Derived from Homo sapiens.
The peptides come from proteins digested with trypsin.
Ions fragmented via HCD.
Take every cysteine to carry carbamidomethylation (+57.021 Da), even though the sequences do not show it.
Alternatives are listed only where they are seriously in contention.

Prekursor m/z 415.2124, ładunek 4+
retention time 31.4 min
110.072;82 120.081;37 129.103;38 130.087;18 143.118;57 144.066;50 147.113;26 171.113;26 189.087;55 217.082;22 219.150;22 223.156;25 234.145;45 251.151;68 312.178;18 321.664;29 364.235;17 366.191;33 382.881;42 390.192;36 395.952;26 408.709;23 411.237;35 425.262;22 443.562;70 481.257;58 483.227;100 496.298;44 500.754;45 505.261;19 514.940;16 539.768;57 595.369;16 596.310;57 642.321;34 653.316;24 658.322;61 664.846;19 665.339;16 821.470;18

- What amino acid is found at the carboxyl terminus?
  That is lysine (K).

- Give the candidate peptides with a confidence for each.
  {"DTLHLIGEHHDGVSK": 0.99}

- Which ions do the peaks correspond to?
  110.072 is imm(H) | 129.103 is y1-H2O | 130.087 is y1-NH3 | 143.118 is int(IG-CO) | 147.113 is y1 | 171.113 is int(IG) | 189.087 is a2 | 217.082 is b2 | 223.156 is int(LH-CO) | 234.145 is y2 | 251.151 is int(LH) | 321.664 is y6++ | 364.235 is int(LHL) | 390.192 is y7++ | 443.562 is y12+++ | 481.257 is y13+++ | 483.227 is y9++ | 505.261 is y5 | 514.940 is y14+++ | 539.768 is y10++ | 596.310 is y11++ | 642.321 is y6 | 664.846 is y12++

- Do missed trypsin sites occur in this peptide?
  No.

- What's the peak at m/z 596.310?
  m/z 596.310, ion y11++, the last 11 residues (LIGEHHDGVSK), charge 2+.

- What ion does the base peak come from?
  Ion y9++ is the peak at m/z 483.227: the last 9 residues (GEHHDGVSK), charge 2+.